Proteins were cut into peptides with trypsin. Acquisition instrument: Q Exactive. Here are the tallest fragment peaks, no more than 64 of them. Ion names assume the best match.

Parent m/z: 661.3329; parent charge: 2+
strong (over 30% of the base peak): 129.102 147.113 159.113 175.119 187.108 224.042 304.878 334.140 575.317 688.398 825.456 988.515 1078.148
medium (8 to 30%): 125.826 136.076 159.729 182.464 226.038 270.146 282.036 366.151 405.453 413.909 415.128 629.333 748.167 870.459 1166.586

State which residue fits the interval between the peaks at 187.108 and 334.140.
The difference is 147.032, which corresponds to methionine (M) with oxidation, residue mass 147.035.

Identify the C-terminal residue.
Arginine (R).

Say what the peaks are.
175.119 → y1
575.317 → y5
688.398 → y6
825.456 → y7
988.515 → y8
187.108 → b2
334.140 → b3
270.146 → b3-CH4SO
159.113 → a2
629.333 → parent-CH4SO²⁺
136.076 → imm. Y

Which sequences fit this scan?
SVM[Oxidation]YHLAESLR (0.99)

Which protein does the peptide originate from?
Methionine--tRNA ligase (metG, P37465), residues 458 to 468.

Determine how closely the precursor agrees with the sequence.
Theory gives m/z 661.3321; the error is then +1.2 ppm.

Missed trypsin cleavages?
Missed sites: 0.

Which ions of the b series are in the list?
b2 and b3.